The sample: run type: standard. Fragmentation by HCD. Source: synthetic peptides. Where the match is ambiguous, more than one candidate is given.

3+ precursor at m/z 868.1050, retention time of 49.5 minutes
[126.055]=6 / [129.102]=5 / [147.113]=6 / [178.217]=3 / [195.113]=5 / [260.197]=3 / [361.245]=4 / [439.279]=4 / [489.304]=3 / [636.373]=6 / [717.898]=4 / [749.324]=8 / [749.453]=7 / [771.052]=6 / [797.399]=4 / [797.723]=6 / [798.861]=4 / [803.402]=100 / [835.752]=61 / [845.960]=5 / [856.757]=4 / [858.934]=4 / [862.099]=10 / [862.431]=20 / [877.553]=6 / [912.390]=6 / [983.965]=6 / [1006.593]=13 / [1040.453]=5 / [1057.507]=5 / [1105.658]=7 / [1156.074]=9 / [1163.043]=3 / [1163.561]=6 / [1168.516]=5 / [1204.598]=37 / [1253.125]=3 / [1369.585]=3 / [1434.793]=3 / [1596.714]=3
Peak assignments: y20+++ (803.402); y21+++ (835.752); y20++ (1204.598); prec-NH3+++ (862.431); y8+ (1006.593); prec-H2O+++ (862.099); y19++ (1156.074); y9+ (1105.658); y6+ (749.453); y1+ (147.113); b8+ (912.390); y7+ (877.553); b17++ (983.965); y19+++ (771.052); y5+ (636.373); b10+ (1168.516); b9+ (1040.453); y14++ (845.960); b2+ (195.113); b18++ (1057.507); y1-H2O+ (129.102); y7++ (439.279); y3+ (361.245); y12++ (717.898); b12+ (1369.585); y4+ (489.304); b20-H2O++ (1163.043); y2+ (260.197); b14+ (1596.714); y12+ (1434.793); y21++ (1253.125)
ID: PPPPC(+57.02)FSEQQSNQVEKLFQTLK
Reliability: 0.99
Modifications: carbamidomethylation on C5
Chemical formula: C116H180N30O36S
Precursor mass error: +1.3 ppm
Bond coverage: 16 of 21
Neutral mass: 2601.293 Da
Order not shown by the fragments: P4-E8, S11-N12